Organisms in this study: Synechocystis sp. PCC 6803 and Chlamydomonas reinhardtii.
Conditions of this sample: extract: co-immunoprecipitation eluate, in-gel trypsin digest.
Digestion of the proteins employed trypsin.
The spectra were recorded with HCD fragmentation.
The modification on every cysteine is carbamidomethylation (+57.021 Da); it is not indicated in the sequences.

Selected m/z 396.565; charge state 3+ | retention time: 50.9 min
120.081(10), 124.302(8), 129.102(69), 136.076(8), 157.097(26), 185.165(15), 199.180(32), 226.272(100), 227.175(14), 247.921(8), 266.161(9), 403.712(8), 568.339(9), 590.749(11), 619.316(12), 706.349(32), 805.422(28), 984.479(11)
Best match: GVLIVSYATHK
Confidence: 0.90
PTMs: none
Chemical formula: C55H90N14O15
Bonds covered: 4 of 10
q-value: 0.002
Protein: Splicing factor 3B subunit 3 (CHLRE_08g372800v5, A0A2K3DHC5)
Protein positions: 280-290
Neutral mass: 1186.673 Da
Order not fixed by the main ion series: G1-V2, Y7-K11
Peak annotations:
129.102: a2
136.076: imm Y
157.097: b2
199.180: int LI-CO
227.175: int LI
266.161: y2-H2O
619.316: y5
706.349: y6
805.422: y7